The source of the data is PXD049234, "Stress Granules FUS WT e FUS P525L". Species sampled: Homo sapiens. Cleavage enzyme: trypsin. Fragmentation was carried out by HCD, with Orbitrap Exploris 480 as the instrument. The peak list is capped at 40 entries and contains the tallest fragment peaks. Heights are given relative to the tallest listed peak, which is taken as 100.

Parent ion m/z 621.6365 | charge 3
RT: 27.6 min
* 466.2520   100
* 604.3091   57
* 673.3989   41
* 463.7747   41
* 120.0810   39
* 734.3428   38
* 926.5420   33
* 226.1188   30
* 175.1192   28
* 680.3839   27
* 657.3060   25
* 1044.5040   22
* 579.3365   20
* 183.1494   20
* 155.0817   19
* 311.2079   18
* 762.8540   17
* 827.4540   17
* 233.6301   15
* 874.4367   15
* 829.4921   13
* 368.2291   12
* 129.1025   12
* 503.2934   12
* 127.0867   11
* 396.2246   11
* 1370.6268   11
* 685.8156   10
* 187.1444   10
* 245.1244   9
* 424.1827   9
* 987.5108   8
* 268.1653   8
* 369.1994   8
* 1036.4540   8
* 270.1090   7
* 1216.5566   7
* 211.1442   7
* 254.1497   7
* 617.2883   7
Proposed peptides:
#1 AGPLGPGPGDGC(+57.02)FTLPGHR [very strong]
Elemental formula: C81H123N25O24S
Calculated mass: 1861.8894 Da
Error: -0.9 ppm
Bond coverage: 13 of 18
Protein: Splicing regulator ARVCF (ARVCF, O00192)
Taxon: Homo sapiens
Precursor neutral mass: 1861.888 Da
Order not fixed by the main ion series: A1-P3, G9-D10, G11-C12, G17-H18
Annotated peaks: 120.08 (immonium F), 127.09 (internal GP-CO), 155.08 (internal GP), 175.12 (y1+), 183.15 (internal PL-CO), 211.14 (internal PL), 226.12 (b3+), 233.63 (y4++), 268.17 (internal GPL), 270.11 (internal PGD), 368.23 (a5+), 369.20 (y3+), 396.22 (b5+), 424.18 (internal PGPGD), 466.25 (y4+), 579.34 (y5+), 657.31 (y12++), 680.38 (y6+), 685.82 (y13++), 734.34 (y14++), 762.85 (y15++), 827.45 (y7+), 1036.45 (b12+), 1044.50 (y9+), 1216.56 (y11+), 1370.63 (y13+)